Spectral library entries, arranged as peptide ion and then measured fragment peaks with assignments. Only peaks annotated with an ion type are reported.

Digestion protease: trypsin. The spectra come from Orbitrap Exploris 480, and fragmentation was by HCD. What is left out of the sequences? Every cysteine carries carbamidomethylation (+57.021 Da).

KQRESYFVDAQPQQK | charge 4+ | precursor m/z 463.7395
101.071 42 Imm-Q
102.055 23 Imm-E
120.081 31 b2-H2O++
129.103 55 y1-H2O
136.076 15 Imm-Y
147.113 12 y1
226.119 15 internal QP
250.645 29 y4++
257.163 8 b2
258.145 13 y2-NH3
275.172 15 y2
354.178 10 internal QPQ
386.205 9 y3-NH3
396.704 11 b6++
470.238 50 b7++
500.284 100 y4
519.773 34 b8++
568.778 8 b9-NH3++
577.287 93 b9++
612.805 28 b10++
939.467 10 b7
Est. probability: 0.99

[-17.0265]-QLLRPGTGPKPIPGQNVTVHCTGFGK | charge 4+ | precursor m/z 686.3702
101.071 24 Imm-Q
110.072 27 Imm-H
120.081 39 Imm-F
129.103 59 y1-H2O
147.113 18 y1
204.135 16 y2
226.155 17 internal PK
403.685 17 y7++
494.310 30 b4
564.833 16 b11++
621.374 45 b12++
669.301 27 y6
681.863 16 precursor-H2O++++
682.115 33 precursor-NH3++++
682.365 37 precursor-NH3++++ 13C
749.438 15 b7
751.367 100 y14++
762.440 30 b15++
806.371 25 y7
819.465 42 b16++
856.433 23 y16++
905.426 21 y8
1006.479 46 y9
1031.607 24 b10
Est. probability: 0.99